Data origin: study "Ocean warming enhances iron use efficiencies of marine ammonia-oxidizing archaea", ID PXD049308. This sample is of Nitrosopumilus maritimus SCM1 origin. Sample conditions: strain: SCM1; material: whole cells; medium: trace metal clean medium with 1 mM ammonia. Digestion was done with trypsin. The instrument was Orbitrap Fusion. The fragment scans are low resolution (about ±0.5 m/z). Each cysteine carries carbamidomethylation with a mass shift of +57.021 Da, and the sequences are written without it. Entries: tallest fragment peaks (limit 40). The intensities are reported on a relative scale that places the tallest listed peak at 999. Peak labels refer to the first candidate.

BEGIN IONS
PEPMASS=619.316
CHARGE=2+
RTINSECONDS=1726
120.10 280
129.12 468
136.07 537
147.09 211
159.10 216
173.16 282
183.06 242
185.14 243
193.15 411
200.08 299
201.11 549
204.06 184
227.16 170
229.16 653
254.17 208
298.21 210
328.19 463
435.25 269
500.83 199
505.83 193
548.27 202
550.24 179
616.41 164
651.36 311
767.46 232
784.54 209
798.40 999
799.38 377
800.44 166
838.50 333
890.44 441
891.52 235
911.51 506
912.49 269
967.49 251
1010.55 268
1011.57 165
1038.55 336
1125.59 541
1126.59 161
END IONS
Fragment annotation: 120.10 = imm. F | 129.12 = y(1)-H2O | 147.09 = y(1) | 159.10 = imm. W | 173.16 = a(2) | 183.06 = b(2)-H2O | 201.11 = b(2) | 254.17 = b(3)-H2O | 548.27 = y(4)
Hits: {"ISAEAFASWQK": 0.90}
Elemental formula: C57H84N14O17 | Monoisotopic mass: 1236.6139 Da | Intensity explained: 21% | Species: Nitrosopumilus maritimus | Residues the ladder does not order: I1-S2, A3-A7, S8-Q10